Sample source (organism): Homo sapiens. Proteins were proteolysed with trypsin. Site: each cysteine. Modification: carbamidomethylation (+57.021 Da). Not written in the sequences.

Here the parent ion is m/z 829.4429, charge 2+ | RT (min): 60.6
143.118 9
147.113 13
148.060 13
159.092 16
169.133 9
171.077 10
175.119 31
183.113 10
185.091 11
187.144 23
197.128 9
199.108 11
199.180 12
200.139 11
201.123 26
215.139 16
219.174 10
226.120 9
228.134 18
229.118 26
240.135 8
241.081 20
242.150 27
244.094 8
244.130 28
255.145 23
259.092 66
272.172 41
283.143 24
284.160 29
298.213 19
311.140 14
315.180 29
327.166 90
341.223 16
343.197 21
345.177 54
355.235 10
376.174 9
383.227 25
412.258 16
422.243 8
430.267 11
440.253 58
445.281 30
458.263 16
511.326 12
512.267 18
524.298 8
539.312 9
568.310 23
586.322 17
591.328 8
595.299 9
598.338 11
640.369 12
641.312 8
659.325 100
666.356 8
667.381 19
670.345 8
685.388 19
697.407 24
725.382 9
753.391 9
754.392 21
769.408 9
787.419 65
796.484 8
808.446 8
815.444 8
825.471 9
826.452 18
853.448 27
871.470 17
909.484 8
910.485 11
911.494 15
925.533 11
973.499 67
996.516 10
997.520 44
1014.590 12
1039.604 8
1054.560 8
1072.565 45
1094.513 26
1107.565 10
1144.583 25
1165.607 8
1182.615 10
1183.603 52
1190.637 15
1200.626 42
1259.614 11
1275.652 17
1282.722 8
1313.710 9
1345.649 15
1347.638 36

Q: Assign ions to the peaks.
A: y1 +E (148.06) | y3 +VE (376.17) | y6 +PSV (659.33) | y7 +K (787.42) | y8 +W (973.50) | y9 +V (1072.57) | y10 +Q (1200.63) | y11 +I (1313.71) | b3 +SGV (244.13) | b4 +T (345.18) | b5 +I (458.26) | b6 +Q (586.32) | b7 +V (685.39) | b8 +W (871.47) | b12 (1282.72) | y2-H2O (259.09) | y6-H2O (641.31) | y7-H2O (769.41) | y9-H2O (1054.56) | y10-H2O (1182.62) | y10-NH3 (1183.60) | b3-H2O (226.12) | b4-H2O (327.17) | b5-H2O (440.25) | b6-H2O (568.31) | b7-H2O (667.38) | a5 (430.27) | internal-VT-H2O (183.11) | internal-PS (185.09) | internal-TI-CO (187.14) | internal-TI-H2O (197.13) | internal-QV-CO (200.14) | internal-VT (201.12) | internal-TI (215.14) | internal-QV (228.13) | internal-VE (229.12) | internal-IQ (242.15) | internal-PSV (284.16) | internal-WK (315.18) | internal-TIQ (343.20) | internal-PSVV (383.23) | internal-KPSV (412.26) | imm. W (159.09)

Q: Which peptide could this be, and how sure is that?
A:
  SGVTIQVWKPSVVEE - 0.99